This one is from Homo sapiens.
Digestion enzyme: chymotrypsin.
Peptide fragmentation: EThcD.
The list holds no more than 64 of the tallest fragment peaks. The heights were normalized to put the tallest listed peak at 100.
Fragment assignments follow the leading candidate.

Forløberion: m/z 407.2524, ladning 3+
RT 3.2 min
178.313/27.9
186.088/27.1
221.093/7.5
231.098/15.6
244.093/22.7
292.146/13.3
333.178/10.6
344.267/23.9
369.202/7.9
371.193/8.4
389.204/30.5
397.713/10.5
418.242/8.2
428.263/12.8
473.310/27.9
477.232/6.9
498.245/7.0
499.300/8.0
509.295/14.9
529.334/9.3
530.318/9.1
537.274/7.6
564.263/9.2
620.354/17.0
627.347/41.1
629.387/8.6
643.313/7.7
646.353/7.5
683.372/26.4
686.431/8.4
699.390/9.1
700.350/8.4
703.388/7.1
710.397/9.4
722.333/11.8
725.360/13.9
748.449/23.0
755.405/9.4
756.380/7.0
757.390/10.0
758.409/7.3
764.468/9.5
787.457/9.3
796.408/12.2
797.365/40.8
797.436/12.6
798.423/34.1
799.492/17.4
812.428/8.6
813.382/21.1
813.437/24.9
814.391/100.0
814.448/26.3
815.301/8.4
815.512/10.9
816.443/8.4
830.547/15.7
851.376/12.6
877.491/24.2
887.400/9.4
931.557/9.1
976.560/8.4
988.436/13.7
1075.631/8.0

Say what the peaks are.
c4	473.310
z7	877.491
c3	344.267
z6	748.449
z5	620.354
c7	830.547
y6	764.468
z8	976.560
z9	1075.631

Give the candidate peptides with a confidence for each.
KVVEKKTKPY (prob. 99%)

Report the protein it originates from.
Endoplasmic reticulum chaperone BiP (HSPA5, P11021), residues 118 to 127.